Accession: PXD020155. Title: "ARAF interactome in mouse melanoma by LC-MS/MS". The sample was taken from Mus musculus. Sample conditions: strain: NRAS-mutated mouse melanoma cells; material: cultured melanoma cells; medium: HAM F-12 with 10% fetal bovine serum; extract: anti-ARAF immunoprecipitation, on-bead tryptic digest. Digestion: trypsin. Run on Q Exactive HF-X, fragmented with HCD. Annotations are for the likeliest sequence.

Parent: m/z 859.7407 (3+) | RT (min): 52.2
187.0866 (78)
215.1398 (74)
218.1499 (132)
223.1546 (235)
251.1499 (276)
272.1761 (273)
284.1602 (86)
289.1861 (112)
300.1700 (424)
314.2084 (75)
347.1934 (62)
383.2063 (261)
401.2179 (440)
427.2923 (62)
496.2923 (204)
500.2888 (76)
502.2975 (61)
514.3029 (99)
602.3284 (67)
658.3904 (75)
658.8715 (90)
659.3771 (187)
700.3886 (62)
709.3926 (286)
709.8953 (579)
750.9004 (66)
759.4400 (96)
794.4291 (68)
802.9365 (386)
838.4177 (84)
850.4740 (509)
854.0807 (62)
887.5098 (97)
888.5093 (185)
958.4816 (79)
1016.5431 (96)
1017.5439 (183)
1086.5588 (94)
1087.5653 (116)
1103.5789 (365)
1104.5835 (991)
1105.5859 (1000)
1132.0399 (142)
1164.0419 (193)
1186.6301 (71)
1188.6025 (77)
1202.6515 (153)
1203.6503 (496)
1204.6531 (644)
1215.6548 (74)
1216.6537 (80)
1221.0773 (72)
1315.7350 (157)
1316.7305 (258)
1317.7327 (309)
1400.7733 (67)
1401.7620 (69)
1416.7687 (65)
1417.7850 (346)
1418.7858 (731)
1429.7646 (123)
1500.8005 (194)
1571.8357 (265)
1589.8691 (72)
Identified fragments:
223.1546,a2
251.1499,b2
347.1934,y3
854.0807,prec-NH3^3+
1132.0399,y20-CH4SO^2+
1164.0419,y20^2+
Interpretation: HLAAENRLTEMETM(+15.99)QSQLMAEK
Conf.: 30%
Competing matches: HLAAENRLTEM(+15.99)ETMQSQLMAEK, 15%; HLAAENRLTEMETMQSQLM(+15.99)AEK, 15%
Too few site-determining ions to place the modification firmly.
Precursor neutral mass: 2576.200 Da
Apparently also in the isolation window: LWTLVSEQTRVNAAK/2 at m/z 858.48, with y2 218.1499, y3 289.1861, b2 300.1700, b3 401.2179, y5 502.2975, b4 514.3029, y8 887.5098, y9 1016.5431, y10 1103.5789, y11 1202.6515, y12 1315.7350